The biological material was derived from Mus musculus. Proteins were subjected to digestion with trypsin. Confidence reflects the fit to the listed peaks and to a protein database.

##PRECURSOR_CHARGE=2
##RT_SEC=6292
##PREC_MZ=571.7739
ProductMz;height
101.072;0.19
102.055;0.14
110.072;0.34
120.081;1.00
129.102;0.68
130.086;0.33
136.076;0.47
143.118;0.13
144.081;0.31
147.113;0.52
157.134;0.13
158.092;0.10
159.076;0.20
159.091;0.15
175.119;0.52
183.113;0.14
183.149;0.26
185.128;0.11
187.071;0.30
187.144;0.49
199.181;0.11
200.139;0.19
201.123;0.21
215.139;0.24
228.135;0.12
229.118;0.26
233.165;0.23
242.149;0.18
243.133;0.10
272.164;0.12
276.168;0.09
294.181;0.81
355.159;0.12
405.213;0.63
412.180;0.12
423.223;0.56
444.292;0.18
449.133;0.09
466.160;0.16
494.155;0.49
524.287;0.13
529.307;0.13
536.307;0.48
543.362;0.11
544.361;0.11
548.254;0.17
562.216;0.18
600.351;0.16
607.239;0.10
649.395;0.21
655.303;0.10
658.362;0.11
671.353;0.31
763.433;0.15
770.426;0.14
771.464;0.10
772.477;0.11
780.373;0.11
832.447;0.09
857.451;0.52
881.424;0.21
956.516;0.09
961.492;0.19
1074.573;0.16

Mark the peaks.
- y1, 147.11
- y2, 294.18
- y3, 423.22
- y4, 536.31
- y5, 649.40
- y6, 763.43
- b2, 229.12
- b4, 494.16
- b5, 607.24
- y1-H2O, 129.10
- y1-NH3, 130.09
- y2-H2O, 276.17
- y3-H2O, 405.21
- a2, 201.12
- a4, 466.16
- imm(E), 102.06
- imm(F), 120.08

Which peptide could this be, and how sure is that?
1) IDC[+47.9847]NLLEFK (90%)